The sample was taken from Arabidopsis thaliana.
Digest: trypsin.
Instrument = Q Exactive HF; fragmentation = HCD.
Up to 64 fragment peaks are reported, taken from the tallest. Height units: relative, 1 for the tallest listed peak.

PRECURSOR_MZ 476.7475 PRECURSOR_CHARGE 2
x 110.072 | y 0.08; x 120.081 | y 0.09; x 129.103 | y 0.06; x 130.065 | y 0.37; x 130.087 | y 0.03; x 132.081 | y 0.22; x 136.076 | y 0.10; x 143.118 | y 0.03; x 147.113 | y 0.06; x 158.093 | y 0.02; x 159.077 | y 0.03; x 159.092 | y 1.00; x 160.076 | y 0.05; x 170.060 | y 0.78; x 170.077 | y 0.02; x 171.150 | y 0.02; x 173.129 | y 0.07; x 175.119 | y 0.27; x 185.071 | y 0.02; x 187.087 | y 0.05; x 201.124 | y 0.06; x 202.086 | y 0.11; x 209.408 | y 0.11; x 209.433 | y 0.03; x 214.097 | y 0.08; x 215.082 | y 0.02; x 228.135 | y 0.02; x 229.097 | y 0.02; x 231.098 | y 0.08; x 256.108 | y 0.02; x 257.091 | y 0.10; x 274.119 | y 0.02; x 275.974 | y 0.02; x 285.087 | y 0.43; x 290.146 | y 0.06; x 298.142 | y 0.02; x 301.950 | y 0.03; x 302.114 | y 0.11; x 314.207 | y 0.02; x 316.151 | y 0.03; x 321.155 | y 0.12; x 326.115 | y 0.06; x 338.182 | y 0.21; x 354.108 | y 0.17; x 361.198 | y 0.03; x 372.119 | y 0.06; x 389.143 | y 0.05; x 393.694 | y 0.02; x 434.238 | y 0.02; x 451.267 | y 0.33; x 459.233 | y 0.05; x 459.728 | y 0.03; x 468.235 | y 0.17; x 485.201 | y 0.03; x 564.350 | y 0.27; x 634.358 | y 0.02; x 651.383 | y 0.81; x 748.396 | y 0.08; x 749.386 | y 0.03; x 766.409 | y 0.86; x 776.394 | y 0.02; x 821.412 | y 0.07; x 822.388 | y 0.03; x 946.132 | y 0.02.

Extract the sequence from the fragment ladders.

Charge 2+ and m/z 476.7475 put the neutral mass of the precursor at 951.480 Da.

y ions read from the C-terminal end; the starting point is water plus a proton (19.018):
y1 175.119: +156.101 = R
y2 338.182: +163.063 = Y
y3 451.267: +113.085 = L/I
y4 564.350: +113.083 = L/I
y5 651.383: +87.033 = S
y6 766.409: +115.026 = D
MH+ minus the last y ion: 186.08 = W

b series | from N-terminus | start H+ (1.007):
b2 302.114: +301.107 = a gap that may be D + W (this step gives no order)
b3 389.143: +87.029 = S

Peptide: WDSLLYR | calculated mass: 951.481 Da. The masses do not tell L from I, so that choice is not read from the ladders.

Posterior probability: 0.99
Ions assigned:
mz,ion
175.119,y_1
338.182,y_2
451.267,y_3
564.350,y_4
651.383,y_5
766.409,y_6
302.114,b_2
389.143,b_3
158.093,y_1-NH3
321.155,y_2-NH3
434.238,y_3-NH3
634.358,y_5-NH3
748.396,y_6-H2O
749.386,y_6-NH3
274.119,a_2
468.235,p-NH3²⁺
173.129,int. SL-CO
201.124,int. SL
298.142,int. DSL-H2O
314.207,int. SLL
316.151,int. DSL
136.076,imm Y
159.092,imm W